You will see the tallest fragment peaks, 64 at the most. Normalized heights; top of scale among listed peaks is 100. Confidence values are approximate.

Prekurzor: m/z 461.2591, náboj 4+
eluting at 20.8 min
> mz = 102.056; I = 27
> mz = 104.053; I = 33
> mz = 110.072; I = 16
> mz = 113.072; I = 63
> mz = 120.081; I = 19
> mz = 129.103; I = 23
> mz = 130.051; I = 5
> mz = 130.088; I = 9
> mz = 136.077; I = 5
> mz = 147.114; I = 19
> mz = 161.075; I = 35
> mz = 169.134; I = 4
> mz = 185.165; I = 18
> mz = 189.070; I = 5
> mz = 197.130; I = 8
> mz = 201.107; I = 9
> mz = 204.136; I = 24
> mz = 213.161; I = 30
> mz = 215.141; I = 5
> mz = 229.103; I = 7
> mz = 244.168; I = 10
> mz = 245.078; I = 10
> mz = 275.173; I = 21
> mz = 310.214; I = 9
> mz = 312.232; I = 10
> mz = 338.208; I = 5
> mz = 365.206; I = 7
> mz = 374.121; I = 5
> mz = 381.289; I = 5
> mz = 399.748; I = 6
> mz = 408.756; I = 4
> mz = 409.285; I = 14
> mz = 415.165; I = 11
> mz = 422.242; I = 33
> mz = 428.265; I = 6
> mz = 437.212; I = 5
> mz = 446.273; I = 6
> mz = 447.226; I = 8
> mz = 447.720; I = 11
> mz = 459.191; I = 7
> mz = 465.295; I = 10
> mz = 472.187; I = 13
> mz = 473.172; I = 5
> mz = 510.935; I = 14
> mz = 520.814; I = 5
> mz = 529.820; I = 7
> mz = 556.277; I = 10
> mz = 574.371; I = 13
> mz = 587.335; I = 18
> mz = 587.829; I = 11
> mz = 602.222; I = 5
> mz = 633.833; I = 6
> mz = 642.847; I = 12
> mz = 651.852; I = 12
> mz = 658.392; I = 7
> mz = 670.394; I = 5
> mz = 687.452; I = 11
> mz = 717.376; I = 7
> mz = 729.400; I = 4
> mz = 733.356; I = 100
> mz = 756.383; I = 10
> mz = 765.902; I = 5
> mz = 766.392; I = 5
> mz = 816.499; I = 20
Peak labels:
| m/z | ion |
|---|---|
| 102.06 | Imm-E |
| 104.05 | Imm-M |
| 129.10 | y1-H2O |
| 130.09 | y1-NH3 |
| 147.11 | y1 |
| 185.17 | a2 |
| 213.16 | b2 |
| 310.21 | LVP internal |
| 312.23 | b3 |
| 374.12 | EDE internal |
| 381.29 | a4 |
| 399.75 | y7-H2O(2+) |
| 408.76 | y7(2+) |
| 409.29 | b4 |
| 428.27 | y4-H2O |
| 446.27 | y4 |
| 465.30 | y8(2+) |
| 473.17 | PMED internal |
| 510.94 | y13(3+) |
| 520.81 | y9-H2O(2+) |
| 529.82 | y9(2+) |
| 574.37 | y5 |
| 587.34 | y10(2+) |
| 602.22 | PMEDE internal |
| 642.85 | y11-H2O(2+) |
| 651.85 | y11(2+) |
| 687.45 | y6 |
| 717.38 | y12(2+) |
| 765.90 | y13(2+) |
| 766.39 | b7-H2O |
| 816.50 | y7 |
Peptide call: VLVPMEDEIEIKNGKK
Est. probability: 0.99
Modifications: none; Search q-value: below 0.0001; Protein match: Transcription termination/antitermination protein NusG (nusG, A0A8S0W1Y4); Protein positions: 38-53; Species: Acididesulfobacillus acetoxydans; Neutral mass: 1841.007 Da

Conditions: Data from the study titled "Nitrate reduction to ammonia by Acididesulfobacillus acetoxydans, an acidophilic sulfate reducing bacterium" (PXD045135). In terms of species, the sample is from Acididesulfobacillus acetoxydans. Sample conditions: strain: DSM 29876; material: cells; medium: anoxic basal medium with glycerol and yeast extract; time: mid-exponential phase; treatment: nitrate as electron acceptor (20 mM nitrate). The protein sample was treated with trypsin for digestion. The instrument in this experiment was Orbitrap Exploris 480; ions were fragmented by HCD.